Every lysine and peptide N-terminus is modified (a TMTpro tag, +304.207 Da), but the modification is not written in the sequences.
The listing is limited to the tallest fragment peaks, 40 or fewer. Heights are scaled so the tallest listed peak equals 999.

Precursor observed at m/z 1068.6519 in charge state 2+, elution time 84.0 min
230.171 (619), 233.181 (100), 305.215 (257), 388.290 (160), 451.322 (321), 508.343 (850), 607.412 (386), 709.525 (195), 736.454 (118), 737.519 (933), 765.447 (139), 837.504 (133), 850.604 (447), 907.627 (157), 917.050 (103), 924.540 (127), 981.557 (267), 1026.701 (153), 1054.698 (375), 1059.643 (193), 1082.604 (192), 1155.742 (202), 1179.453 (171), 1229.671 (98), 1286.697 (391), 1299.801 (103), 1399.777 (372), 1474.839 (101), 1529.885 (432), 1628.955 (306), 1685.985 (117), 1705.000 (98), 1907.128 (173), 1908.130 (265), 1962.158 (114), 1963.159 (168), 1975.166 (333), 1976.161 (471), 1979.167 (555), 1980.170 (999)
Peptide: KIGFTGSTEVGK (confident)
Modifications: only the fixed ones
Chemical formula: C78[13C]21H165N17[15N]6O27
Calculated mass: 2135.2772 Da
Precursor mass error: +5.6 ppm
Matched intensity: 62%
Bonds covered: 11 of 11
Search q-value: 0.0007
From protein: Cytosolic 10-formyltetrahydrofolate dehydrogenase (Aldh1l1, Q8R0Y6)
Residues: 645-656
Precursor neutral mass: 2135.289 Da
Residues the ladder does not order: none
Annotation: 451.322 [y1], 508.343 [y2], 607.412 [y3], 736.454 [y4], 837.504 [y5], 924.540 [y6], 981.557 [y7], 1082.604 [y8], 1229.671 [y9], 1286.697 [y10], 1399.777 [y11], 737.519 [b1], 850.604 [b2], 907.627 [b3], 1054.698 [b4], 1155.742 [b5], 1299.801 [b7], 1529.885 [b9], 765.447 [b9++], 1628.955 [b10], 1685.985 [b11], 709.525 [a1], 1026.701 [a4], 1059.643 [precursor-H2O++], 305.215 [tag ion]

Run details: The biological source of the sample is Mus musculus. Conditions of this sample: run type: fraction series; material: cerebellum; fraction: 30. Protease for the digest: trypsin. The instrument in this experiment was Orbitrap Exploris 480; ions were fragmented by HCD.